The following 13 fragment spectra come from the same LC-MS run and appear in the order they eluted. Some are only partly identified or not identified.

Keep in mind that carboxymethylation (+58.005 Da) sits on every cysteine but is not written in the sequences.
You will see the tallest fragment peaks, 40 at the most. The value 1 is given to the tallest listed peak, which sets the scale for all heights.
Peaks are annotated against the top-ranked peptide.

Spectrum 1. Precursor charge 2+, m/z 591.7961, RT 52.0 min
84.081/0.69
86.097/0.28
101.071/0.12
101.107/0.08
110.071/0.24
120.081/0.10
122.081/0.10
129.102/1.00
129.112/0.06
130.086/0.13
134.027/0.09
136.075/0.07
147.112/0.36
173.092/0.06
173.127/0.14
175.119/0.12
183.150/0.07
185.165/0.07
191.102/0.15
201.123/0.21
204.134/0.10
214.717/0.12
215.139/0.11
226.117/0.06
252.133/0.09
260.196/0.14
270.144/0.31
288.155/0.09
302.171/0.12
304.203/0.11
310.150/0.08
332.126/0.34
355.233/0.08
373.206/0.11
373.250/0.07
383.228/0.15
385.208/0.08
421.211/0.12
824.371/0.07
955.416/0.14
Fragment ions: {"147.112": "y1 +K", "824.371": "y7", "955.416": "y8 +M", "129.102": "y1-H2O", "130.086": "y1-NH3", "101.107": "a1", "84.081": "imm K-NH3", "120.081": "imm F"}
Peptide matches: {"KVMAETDFNK": "probable"}
Error: +2.2 ppm; Species: Callithrix jacchus

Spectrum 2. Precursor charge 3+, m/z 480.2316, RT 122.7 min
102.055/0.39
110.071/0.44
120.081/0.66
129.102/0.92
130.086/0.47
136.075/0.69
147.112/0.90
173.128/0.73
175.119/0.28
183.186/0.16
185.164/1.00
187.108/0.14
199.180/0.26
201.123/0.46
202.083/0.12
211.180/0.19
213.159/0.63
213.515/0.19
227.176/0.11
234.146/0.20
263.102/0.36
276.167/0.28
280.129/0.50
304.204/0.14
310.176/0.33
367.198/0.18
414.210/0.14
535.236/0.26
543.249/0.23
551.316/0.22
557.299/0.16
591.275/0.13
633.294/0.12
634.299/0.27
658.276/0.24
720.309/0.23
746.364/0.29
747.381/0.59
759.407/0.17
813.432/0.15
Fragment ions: {"147.112": "y1 +K", "234.146": "y2 +S", "551.316": "y5 +GFL", "276.167": "y5²⁺", "414.210": "b4", "543.249": "b5 +E", "658.276": "b6 +D", "129.102": "y1-H2O", "130.086": "y1-NH3", "102.055": "imm E", "120.081": "imm F"}
Peptide matches: {"REAGEDTEGFLSK": "confident"}
Error: -0.4 ppm; Species: Callithrix jacchus
Probably co-isolated: VLLVSEDGK (2+), giving b2 213.159, y5 535.236, y6 634.299, y7 747.381, b8 813.432

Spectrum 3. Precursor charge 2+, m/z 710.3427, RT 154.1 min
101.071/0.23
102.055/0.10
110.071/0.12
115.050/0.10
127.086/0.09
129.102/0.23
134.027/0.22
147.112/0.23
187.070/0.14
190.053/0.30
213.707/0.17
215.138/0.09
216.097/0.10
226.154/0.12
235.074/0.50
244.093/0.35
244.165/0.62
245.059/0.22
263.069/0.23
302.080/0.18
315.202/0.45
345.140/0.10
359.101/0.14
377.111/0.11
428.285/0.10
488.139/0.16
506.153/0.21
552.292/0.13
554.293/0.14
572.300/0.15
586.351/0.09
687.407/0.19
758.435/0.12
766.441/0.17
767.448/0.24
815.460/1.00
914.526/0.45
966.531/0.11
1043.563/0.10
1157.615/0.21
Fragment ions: {"147.112": "y1 +K", "244.165": "y2 +P", "315.202": "y3 +A", "428.285": "y4 +L", "586.351": "y6 +SA", "687.407": "y7 +T", "758.435": "y8 +A", "815.460": "y9 +G", "914.526": "y10 +V", "1043.563": "y11 +E", "1157.615": "y13 +GG", "263.069": "b2 +CT", "377.111": "b4 +GG", "506.153": "b5 +E", "129.102": "y1-H2O", "226.154": "y2-H2O", "245.059": "b2-H2O", "302.080": "b3-H2O", "359.101": "b4-H2O", "488.139": "b5-H2O", "134.027": "a1", "235.074": "a2", "115.050": "internal GG", "187.070": "internal GE", "216.097": "internal TGG", "244.093": "internal GGE", "345.140": "internal TGGE", "102.055": "imm E"}
Peptide matches: {"CTGGEVGATSALAPK": "confident"}
Error: -0.2 ppm

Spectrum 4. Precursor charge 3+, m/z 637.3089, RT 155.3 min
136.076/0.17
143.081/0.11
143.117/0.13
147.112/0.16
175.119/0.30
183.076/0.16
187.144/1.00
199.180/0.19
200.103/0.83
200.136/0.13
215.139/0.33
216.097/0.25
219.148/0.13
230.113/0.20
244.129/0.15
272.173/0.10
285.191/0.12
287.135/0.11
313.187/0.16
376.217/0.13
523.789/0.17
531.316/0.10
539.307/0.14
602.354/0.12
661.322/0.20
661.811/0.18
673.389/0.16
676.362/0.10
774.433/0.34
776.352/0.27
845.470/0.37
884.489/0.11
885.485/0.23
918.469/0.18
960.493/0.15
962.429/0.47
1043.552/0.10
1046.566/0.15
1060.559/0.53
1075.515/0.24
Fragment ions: {"175.119": "y1 +R", "539.307": "y4 +HQV", "676.362": "y5 +H", "661.811": "y11²⁺", "216.097": "b2 +QS", "287.135": "b3 +A"}
Peptide matches: {"QSATSLPDADTFHHQVR": "probable"}
Error: -1.6 ppm; Species: Callithrix jacchus

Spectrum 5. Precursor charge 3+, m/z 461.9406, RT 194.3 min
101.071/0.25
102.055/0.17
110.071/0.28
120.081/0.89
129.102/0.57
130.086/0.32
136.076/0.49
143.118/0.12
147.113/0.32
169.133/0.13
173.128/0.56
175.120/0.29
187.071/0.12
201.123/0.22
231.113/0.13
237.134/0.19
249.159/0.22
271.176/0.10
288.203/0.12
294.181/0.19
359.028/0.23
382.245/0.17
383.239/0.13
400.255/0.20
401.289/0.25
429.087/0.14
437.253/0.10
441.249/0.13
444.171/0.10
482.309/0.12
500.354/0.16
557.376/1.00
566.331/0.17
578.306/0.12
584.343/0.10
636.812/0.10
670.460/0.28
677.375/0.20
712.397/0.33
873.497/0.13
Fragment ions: {"147.113": "y1 +K", "201.123": "b2 +SL", "129.102": "y1-H2O", "130.086": "y1-NH3", "173.128": "a2", "110.071": "imm H", "136.076": "imm Y"}
Peptide matches: {"SLYLGPALIHTAK": "possible"}

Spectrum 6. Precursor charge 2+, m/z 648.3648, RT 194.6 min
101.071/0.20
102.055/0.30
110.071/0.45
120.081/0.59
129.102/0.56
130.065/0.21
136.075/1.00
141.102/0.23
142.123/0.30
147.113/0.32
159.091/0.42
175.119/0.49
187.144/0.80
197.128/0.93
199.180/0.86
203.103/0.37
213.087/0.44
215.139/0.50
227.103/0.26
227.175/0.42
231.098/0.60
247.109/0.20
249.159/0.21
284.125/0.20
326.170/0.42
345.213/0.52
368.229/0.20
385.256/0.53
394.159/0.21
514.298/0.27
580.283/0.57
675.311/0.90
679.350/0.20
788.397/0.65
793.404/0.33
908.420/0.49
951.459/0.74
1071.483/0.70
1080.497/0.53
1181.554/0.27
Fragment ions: {"147.113": "y1 +K", "345.213": "y3 +PT", "284.125": "b3 +APD", "129.102": "y1-H2O", "141.102": "a2", "101.071": "imm Q"}
Peptide matches: {"APDVDQLVLPTK": "probable"}
Error: +1.4 ppm; Species: Callithrix jacchus
Probably co-isolated: ITEYLCEPLR (2+), giving y1 175.119, b2 215.139, y3 385.256, y4 514.298, y5 675.311, y6 788.397, y7 951.459, y8 1080.497, y9 1181.554

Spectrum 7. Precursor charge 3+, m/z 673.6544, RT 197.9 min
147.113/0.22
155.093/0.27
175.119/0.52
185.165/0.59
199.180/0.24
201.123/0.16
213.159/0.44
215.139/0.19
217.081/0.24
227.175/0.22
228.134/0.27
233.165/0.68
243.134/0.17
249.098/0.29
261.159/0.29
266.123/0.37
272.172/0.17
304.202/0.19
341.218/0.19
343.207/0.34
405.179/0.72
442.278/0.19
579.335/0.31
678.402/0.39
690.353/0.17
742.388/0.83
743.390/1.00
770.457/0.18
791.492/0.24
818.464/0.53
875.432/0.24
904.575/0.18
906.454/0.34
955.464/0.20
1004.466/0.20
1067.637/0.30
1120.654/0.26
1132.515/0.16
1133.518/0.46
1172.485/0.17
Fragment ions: {"147.113": "y1 +K", "405.179": "y3 +PC", "1172.485": "y10", "261.159": "b2 +LF", "233.165": "a2"}
Peptide matches: {"LFTSELGVTEHVEGDPCK": "possible"}

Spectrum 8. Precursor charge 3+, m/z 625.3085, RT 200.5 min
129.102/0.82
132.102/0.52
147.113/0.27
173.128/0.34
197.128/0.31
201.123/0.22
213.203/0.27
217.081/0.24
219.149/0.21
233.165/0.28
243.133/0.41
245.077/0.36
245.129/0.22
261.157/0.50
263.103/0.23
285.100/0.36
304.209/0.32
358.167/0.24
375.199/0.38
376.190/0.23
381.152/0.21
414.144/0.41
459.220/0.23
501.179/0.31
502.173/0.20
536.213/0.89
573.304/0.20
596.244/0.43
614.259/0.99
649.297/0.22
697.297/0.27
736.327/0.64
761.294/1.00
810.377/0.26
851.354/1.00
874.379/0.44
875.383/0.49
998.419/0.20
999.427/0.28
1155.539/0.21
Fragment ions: {"132.102": "y1 +L", "245.129": "b5²⁺", "459.220": "b10²⁺", "1155.539": "b12 +HT", "243.133": "y2-H2O", "358.167": "y3-H2O"}
Peptide matches: {"KSMAASGNLGHTPFVDEL": "possible"}
Probably co-isolated: M[Oxidation]HESLM[Oxidation]LFDSICNNK (3+), giving y1 147.113, y2 261.157, b2 285.100, y3 375.199, b3 414.144, b4 501.179, y4 536.213, b5 614.259, y5 649.297, y6 736.327, b6 761.294, y7 851.354, b7 874.379, y8 998.419

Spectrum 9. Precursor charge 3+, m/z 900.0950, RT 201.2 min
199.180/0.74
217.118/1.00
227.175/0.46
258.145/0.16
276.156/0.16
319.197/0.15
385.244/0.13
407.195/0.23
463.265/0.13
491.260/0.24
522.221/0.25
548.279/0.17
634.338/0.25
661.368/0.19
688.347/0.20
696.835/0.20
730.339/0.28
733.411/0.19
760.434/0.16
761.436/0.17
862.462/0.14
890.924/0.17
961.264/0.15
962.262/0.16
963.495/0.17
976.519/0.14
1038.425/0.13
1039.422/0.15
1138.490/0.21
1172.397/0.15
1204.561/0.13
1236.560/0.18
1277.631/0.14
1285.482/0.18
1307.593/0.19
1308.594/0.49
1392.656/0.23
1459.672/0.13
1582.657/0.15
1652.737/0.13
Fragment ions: {"319.197": "y3 +ATK", "634.338": "y6 +SLD", "733.411": "y7 +V", "862.462": "y8 +E", "963.495": "y9 +T", "1236.560": "y21²⁺", "227.175": "b2 +LI", "1204.561": "y21-CH4SO²⁺", "199.180": "a2"}
Peptide matches: {"LILNYSPRDEEEEM[Oxidation]TEVSLDATK": "probable"}
Error: -2.2 ppm; Species: Callithrix jacchus

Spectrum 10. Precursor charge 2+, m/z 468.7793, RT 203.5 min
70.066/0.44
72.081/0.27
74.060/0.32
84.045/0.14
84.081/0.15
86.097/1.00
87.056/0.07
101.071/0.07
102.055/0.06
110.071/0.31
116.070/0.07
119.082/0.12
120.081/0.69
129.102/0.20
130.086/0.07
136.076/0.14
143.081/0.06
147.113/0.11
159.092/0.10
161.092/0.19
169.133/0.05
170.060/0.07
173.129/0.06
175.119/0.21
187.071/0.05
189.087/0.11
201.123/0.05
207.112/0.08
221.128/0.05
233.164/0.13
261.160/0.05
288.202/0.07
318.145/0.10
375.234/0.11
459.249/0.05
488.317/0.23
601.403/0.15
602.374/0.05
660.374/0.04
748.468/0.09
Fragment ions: {"175.119": "y1 +R", "288.202": "y2 +L", "375.234": "y3 +S", "488.317": "y4 +L", "601.403": "y5 +L", "748.468": "y6 +F", "189.087": "b2 +TS", "318.145": "b3-H2O", "74.060": "a1", "161.092": "a2", "173.129": "internal LS-CO", "201.123": "internal LS", "233.164": "internal FL-CO", "261.160": "internal FL", "86.097": "imm L/I", "120.081": "imm F"}
Peptide matches: {"TSFLLSLR": "confident"}
Error: +0.0 ppm; Species: Callithrix jacchus

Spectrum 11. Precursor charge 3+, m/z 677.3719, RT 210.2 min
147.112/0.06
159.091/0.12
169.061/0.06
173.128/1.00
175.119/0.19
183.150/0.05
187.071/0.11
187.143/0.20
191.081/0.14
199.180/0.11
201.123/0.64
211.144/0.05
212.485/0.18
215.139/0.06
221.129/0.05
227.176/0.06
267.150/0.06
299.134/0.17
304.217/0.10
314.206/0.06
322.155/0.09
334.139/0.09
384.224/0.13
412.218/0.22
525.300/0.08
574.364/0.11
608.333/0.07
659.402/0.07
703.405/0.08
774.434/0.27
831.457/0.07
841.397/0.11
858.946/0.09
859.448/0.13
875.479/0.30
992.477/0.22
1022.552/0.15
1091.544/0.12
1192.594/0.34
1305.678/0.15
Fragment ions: {"175.119": "y1 +R", "574.364": "y5", "703.405": "y6 +E", "831.457": "y7 +Q", "992.477": "y8 +C", "1091.544": "y9 +V", "1192.594": "y10 +T", "1305.678": "y11 +L", "858.946": "y15²⁺", "201.123": "b2 +SI", "314.206": "b3 +L", "173.128": "a2", "169.061": "internal EG-H2O", "183.150": "internal LP-CO", "187.071": "internal EG", "187.143": "internal LT-CO", "199.180": "internal IL-CO", "211.144": "internal LP", "215.139": "internal LT", "227.176": "internal IL", "299.134": "internal PSN", "412.218": "internal LPSN", "525.300": "internal PSNLL", "859.448": "y15²⁺ 13C"}
Peptide matches: {"SILPSNLLTVCQEGTLKR": "confident"}
Error: +3.0 ppm

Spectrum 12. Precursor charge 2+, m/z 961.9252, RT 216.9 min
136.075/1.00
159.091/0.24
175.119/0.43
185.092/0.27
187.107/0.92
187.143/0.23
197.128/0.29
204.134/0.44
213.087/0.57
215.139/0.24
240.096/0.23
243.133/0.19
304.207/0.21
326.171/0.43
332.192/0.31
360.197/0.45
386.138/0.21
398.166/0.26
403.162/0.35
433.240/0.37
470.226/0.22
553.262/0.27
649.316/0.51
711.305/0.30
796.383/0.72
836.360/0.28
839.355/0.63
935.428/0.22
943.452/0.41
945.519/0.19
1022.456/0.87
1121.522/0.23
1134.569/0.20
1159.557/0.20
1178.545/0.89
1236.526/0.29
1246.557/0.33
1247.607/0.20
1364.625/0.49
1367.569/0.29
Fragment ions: {"175.119": "y1 +R", "1246.557": "y9", "240.096": "b2-NH3", "403.162": "b3-NH3", "136.075": "imm Y"}
Peptide matches: {"QQYEQCMDLQLFYR": "possible"}
Probably co-isolated: FSPDLWGVSVCTVDGQR (2+), giving y3 360.197, y7 836.360, y8 935.428, y9 1022.456, y10 1121.522, y11 1178.545, y12 1364.625

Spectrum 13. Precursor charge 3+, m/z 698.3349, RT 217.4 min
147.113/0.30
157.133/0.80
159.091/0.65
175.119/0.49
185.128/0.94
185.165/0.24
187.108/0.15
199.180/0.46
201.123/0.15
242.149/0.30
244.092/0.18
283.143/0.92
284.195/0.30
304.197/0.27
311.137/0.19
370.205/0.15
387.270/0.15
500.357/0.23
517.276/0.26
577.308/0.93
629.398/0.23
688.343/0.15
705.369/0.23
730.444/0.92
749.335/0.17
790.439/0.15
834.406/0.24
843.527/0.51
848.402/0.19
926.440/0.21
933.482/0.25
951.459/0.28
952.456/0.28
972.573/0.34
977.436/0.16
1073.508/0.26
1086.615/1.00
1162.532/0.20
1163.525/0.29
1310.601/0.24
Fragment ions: {"175.119": "y1 +R", "577.308": "y5", "705.369": "y6 +Q", "834.406": "y7 +E", "926.440": "b9", "1073.508": "b10 +F", "688.343": "y6-NH3", "159.091": "imm W"}
Peptide matches: {"CSLSLHGVAFWEQPSFAR": "probable"}
Error: -0.4 ppm; Species: Callithrix jacchus

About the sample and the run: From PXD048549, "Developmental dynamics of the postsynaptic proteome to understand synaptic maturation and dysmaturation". The study's record names Callithrix jacchus and Mus musculus. Conditions of this sample: health: normal; time: adult; extract: postsynaptic density fraction. Cleaved with trypsin. The peptide ions were fragmented by HCD; the mass spectrometer was Q Exactive HF-X.